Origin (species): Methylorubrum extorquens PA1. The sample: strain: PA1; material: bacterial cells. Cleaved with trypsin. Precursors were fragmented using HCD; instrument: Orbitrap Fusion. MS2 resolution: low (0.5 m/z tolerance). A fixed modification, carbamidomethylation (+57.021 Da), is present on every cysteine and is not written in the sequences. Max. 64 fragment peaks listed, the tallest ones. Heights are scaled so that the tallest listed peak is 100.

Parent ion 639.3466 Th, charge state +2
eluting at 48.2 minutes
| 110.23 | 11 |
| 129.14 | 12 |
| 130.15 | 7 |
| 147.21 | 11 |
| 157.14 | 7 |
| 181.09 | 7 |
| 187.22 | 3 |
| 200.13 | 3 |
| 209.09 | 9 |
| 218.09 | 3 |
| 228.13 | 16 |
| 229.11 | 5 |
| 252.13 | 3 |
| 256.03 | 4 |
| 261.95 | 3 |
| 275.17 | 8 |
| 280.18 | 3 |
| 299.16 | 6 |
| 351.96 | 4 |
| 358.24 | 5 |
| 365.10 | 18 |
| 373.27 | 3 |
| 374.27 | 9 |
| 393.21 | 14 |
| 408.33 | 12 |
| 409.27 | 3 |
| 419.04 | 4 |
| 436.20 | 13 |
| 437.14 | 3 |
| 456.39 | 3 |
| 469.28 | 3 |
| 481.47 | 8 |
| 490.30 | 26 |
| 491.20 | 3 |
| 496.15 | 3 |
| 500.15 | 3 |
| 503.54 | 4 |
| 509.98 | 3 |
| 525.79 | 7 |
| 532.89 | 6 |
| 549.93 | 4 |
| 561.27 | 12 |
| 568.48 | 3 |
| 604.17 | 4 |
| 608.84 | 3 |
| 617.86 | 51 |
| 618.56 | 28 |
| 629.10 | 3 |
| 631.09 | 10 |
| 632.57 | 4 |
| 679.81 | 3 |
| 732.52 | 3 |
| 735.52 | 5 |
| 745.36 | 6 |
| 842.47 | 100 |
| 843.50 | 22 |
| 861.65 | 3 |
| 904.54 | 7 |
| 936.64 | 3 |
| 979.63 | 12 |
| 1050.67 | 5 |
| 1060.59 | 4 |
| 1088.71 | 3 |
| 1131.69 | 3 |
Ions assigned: 110.23: immonium H, 129.14: a1 or y1-H2O, 147.21: y1, 157.14: b1, 218.09: y2, 228.13: b2, 275.17: y3, 299.16: b3, 373.27: y7++, 374.27: y4, 408.33: a4, 436.20: b4, 437.14: b4 iso1, 481.47: y9-H2O++, 490.30: y9++, 525.79: y10++, 561.27: y11++, 745.36: y7, 842.47: y8, 843.50: y8 iso1, 904.54: b8, 979.63: y9, 1050.67: y10, 1060.59: b10, 1131.69: b11
Sequence: [+43.0058]-LAAHPIEEVGAK
Certainty: 85%
Close rivals: none close
Molecular formula: C56H92N16O18
Calculated mass: 1276.6776 Da
Intensity explained: 56%
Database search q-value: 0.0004
From protein: Ketol-acid reductoisomerase (NADP(+)) (ilvC, A9VZF3)
Residues: 309-320
Taxon: Methylorubrum extorquens
Precursor neutral mass: 1276.679 Da
Stretches of unproven order: I6-E8